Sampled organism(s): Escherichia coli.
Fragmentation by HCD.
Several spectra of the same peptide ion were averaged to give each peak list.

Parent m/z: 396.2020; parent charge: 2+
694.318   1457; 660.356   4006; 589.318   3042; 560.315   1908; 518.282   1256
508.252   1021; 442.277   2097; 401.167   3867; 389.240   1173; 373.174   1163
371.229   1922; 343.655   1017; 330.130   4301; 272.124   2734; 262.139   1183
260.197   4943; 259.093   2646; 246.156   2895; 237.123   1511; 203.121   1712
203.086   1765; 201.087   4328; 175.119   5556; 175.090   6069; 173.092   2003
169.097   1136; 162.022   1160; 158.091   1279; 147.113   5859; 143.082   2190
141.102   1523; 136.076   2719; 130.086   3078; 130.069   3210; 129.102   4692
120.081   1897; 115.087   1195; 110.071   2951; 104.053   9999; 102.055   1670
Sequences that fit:
#1 MAAEEIK, 99%
Mods: none; Calculated mass: 790.3895 Da; Residues the ladder does not order: none
Annotation:
104.053  imm M
175.090  a2
147.113  y1
260.197  y2
129.102  y1-H2O
330.130  int(AEE)
660.356  y6
401.167  int(AAEE)
130.086  y1-NH3
589.318  y5
272.124  int(AAE)
371.229  y3-H2O
203.086  b2
102.055  imm E
518.282  y4
389.240  y3